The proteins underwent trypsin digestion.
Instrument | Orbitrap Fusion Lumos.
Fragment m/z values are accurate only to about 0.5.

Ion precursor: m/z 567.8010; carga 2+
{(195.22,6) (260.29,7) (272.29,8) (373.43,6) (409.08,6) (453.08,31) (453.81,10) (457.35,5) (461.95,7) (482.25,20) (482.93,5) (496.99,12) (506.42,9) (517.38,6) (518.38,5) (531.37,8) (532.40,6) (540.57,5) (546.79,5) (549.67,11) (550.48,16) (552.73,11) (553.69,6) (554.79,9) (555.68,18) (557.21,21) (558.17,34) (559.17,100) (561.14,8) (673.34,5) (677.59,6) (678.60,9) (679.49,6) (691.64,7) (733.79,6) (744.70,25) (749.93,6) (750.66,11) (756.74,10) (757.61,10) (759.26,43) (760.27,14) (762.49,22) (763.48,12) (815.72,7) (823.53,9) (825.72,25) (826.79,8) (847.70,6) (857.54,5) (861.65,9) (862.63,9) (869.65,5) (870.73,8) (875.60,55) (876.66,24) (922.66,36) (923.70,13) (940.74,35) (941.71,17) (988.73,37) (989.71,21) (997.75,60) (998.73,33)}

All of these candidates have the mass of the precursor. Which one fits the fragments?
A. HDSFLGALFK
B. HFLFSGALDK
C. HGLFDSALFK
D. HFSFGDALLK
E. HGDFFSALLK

Final answer: E, HGDFFSALLK.

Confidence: confident, 99%
Annotation:
y2+	260.29
y3+	373.43
y6+	678.60
y7+	825.72
y8+	940.74
y9+	997.75
b2+	195.22
b4+	457.35
b7+	762.49
b8+	875.60
b9+	988.73
y8-H2O++	461.95
b8-H2O+	857.54
a8+	847.70
parent-H2O++	559.17
b7+ isotope	763.48
y7+ isotope	826.79
b8+ isotope	876.66
y8+ isotope	941.71
b9+ isotope	989.71
y9+ isotope	998.73